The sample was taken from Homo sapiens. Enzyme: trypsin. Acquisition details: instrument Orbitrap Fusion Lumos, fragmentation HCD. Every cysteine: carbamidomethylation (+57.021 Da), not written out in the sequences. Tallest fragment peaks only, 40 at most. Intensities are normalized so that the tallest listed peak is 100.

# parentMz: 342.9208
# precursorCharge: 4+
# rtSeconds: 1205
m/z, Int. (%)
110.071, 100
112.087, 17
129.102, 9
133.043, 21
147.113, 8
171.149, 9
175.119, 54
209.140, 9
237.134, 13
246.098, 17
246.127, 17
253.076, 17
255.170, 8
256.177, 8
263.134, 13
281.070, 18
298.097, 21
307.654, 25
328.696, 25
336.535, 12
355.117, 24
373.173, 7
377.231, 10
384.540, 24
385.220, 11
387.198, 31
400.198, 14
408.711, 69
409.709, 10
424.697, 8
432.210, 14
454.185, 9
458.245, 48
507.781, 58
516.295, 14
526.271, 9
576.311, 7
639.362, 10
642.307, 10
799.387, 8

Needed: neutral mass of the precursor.
M = (m/z − 1.00728) × 4 = 1367.654 Da.

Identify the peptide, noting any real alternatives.
#1 GCHVVCIRPDR (confidence 99%)

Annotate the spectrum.
110.071 = immonium H | 112.087 = immonium R-NH3 | 133.043 = immonium C(cam) | 175.119 = y1 | 209.140 = int. HV-CO | 237.134 = int. HV | 298.097 = int. CH | 328.696 = y5²⁺ | 355.117 = b3 | 384.540 = y9³⁺ | 387.198 = y3 | 400.198 = y6-NH3²⁺ | 408.711 = y6²⁺ | 454.185 = b4 | 458.245 = y7²⁺ | 507.781 = y8²⁺ | 526.271 = y4-NH3 | 576.311 = y9²⁺ | 639.362 = y5-NH3 | 799.387 = y6-NH3

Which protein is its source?
Alpha-tocopherol transfer protein-like (TTPAL, Q9BTX7), residues 140 to 150.